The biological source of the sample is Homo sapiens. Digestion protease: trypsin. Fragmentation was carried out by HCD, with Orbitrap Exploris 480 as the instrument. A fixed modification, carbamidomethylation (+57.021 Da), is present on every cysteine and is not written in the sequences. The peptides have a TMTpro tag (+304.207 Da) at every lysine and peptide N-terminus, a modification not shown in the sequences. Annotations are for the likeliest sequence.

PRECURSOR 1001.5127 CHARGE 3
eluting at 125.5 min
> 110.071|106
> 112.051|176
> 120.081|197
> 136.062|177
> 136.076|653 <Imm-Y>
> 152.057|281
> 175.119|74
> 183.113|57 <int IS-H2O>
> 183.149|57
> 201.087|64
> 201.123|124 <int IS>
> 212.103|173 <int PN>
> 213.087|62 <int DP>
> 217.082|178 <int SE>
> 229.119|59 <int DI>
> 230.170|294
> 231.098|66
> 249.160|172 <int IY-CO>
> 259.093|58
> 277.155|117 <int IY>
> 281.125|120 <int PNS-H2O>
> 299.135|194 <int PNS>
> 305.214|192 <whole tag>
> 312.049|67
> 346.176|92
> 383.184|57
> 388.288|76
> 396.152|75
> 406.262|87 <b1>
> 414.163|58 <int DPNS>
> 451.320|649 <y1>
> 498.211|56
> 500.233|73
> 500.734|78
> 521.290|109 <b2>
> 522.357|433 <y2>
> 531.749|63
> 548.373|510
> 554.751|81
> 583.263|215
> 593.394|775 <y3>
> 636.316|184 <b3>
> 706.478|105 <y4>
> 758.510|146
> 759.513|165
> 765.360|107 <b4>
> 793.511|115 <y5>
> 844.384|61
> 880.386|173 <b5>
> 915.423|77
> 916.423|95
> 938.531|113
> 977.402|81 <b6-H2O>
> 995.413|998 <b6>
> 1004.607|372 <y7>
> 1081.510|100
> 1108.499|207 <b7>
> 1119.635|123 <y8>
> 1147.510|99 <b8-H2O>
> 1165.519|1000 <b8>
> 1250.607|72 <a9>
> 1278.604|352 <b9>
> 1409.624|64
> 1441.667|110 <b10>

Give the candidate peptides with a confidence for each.
TDDEDDIGIYISEIDPNSIAAK - very strong

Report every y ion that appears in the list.
y1, y2, y3, y4, y5, y7 and y8.